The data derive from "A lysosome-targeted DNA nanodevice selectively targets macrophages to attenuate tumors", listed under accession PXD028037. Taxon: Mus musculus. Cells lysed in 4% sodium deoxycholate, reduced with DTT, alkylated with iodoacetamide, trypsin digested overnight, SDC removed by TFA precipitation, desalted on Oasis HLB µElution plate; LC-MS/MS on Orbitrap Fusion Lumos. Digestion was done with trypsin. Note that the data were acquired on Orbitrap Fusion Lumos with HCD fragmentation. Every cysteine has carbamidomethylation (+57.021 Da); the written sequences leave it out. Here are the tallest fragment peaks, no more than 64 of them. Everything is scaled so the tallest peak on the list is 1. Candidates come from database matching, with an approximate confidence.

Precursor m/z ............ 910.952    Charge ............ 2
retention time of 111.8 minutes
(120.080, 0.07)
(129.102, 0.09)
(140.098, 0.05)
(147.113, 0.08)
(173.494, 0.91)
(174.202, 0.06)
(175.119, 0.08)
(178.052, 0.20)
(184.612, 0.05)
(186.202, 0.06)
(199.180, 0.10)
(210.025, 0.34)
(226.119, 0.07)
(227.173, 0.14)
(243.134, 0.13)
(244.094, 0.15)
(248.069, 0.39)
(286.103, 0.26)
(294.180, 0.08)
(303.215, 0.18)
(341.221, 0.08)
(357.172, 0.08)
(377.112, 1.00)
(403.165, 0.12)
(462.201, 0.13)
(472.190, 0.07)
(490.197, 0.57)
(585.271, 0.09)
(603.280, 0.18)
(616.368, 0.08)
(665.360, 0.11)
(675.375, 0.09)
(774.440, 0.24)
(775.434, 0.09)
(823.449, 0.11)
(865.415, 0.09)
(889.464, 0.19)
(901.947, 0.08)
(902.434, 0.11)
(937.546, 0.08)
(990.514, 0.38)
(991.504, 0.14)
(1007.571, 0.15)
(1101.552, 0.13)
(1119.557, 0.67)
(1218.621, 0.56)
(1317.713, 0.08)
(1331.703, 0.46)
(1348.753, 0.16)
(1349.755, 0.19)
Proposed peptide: SCEILVETDASEQLVK
Reliability: confident
Modified residues: only the fixed ones; Formula: C76H129N19O30S; Intensity explained: 61%; Bonds covered: 10 of 15; Neutral mass: 1819.889 Da; Residues the ladder does not order: S1-C2, A10-S11, E12-V15
Peak identities: b3 = 377.112; y10 = 1119.557; b4 = 490.197; y11 = 1218.621; y12 = 1331.703; b2 = 248.069; y9 = 990.514; y7 = 774.440; y8 = 889.464; b5 = 603.280; internal IL = 227.173; y10-18 = 1101.552; internal EI = 243.134; a4 = 462.201; internal CEI = 403.165; p-17^2 = 902.434; internal IL-28 = 199.180; y1-18 = 129.102; b5-18 = 585.271; internal QLV = 341.221; p-18^2 = 901.947; y1 = 147.113; y5 = 616.368; b4-18 = 472.190